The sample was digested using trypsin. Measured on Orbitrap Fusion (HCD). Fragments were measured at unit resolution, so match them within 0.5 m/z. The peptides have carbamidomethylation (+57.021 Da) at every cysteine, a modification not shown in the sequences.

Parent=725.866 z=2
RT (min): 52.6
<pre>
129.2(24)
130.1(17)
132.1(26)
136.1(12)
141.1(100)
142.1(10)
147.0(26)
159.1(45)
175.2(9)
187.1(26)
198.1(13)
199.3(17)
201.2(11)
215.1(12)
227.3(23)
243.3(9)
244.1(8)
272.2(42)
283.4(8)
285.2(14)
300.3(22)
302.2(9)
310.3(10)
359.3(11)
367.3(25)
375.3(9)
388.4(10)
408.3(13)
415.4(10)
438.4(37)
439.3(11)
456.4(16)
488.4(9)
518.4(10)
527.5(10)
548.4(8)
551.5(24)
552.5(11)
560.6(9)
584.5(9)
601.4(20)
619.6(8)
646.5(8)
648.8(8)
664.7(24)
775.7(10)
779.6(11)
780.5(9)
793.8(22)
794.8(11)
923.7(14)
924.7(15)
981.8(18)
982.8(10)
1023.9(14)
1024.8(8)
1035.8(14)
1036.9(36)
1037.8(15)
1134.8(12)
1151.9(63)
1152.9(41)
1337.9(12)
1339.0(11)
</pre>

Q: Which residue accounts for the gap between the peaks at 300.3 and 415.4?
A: Delta = 115.1; match: aspartate (D) (residue mass 115.0).

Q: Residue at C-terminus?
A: Lysine (K)

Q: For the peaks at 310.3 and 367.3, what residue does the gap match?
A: Gap of 57.0 observed, consistent with residue mass 57.0 for glycine (G).

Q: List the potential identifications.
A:
1. IWDNEELLAGYK [0.99]

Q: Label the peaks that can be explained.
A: 310.3 (y2); 367.3 (y3); 438.4 (y4); 551.5 (y5); 664.7 (y6); 793.8 (y7); 1036.9 (y9); 1151.9 (y10); 1337.9 (y11); 300.3 (b2); 415.4 (b3); 129.2 (y1-H2O); 646.5 (y6-H2O); 272.2 (a2); 136.1 (immonium Y); 159.1 (immonium W); 439.3 (y4 M+1); 552.5 (y5 M+1); 794.8 (y7 M+1); 1037.8 (y9 M+1); 1152.9 (y10 M+1); 1339.0 (y11 M+1)